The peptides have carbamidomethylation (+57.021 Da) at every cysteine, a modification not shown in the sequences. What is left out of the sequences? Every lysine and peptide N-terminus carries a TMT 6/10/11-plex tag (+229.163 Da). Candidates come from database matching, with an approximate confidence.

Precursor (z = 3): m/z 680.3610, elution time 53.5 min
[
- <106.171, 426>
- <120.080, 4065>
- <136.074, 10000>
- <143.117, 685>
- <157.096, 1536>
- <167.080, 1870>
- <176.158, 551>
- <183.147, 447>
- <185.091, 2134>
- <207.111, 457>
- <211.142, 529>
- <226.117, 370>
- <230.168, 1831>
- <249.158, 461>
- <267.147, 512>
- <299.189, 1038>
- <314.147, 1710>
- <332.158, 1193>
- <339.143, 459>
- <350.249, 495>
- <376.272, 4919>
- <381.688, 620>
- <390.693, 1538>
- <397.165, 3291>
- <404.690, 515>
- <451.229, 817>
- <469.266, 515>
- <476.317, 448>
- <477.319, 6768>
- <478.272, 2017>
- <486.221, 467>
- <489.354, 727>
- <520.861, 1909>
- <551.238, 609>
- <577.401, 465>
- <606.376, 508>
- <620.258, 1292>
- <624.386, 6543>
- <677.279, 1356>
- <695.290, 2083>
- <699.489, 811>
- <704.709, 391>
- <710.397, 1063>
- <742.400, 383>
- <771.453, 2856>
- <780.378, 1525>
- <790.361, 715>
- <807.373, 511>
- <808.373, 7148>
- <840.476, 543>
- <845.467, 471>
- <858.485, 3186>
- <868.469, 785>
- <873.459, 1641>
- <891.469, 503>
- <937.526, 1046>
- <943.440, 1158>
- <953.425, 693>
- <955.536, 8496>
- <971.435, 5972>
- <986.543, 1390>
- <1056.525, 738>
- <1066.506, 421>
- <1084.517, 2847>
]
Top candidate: S[Phospho]PGSGIYLPSFFTK
Est. probability: 99%
Molecular formula: C88[13C]8H146N17[15N]2O27P
Calculated monoisotopic mass: 2038.0582 Da
Precursor mass error: +1.4 ppm
Protein: Nuclear receptor corepressor 1 isoform X1 (ncor1, A0A8M3B2M9)
Species: Danio rerio
Neutral mass: 2038.061 Da
Residues the ladder does not order: P2-G3, S4-G5
Annotation:
120.080 → immonium F
136.074 → immonium Y
157.096 → PS-CO internal
167.080 → PS-H2O internal
183.147 → LP-CO internal
185.091 → PS internal
211.142 → LP internal
230.168 → tag ion
314.147 → PSF-H2O internal
332.158 → PSF internal
376.272 → y1
397.165 → b1
469.266 → y6-H2O^2
477.319 → y2
478.272 → y6^2
551.238 → b3
606.376 → y3-H2O
620.258 → b4-H2O
624.386 → y3
677.279 → b5-H2O
695.290 → b5
710.397 → b6-H3PO4
771.453 → y4
780.378 → a6
790.361 → b6-H2O
808.373 → b6
840.476 → y5-H2O
858.485 → y5
873.459 → b7-H3PO4
937.526 → y6-H2O
943.440 → a7
953.425 → b7-H2O
955.536 → y6
971.435 → b7
986.543 → b8-H3PO4
1056.525 → a8
1066.506 → b8-H2O
1084.517 → b8

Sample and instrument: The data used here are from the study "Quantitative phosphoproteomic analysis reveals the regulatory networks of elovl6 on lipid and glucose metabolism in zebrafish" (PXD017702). The sample originates from Danio rerio. Sample details: material: liver; extract: IMAC phosphopeptide enrichment; tmt mix: wild type and elovl6 knockout livers. The digestion used trypsin. Acquisition: HCD on Q Exactive Plus.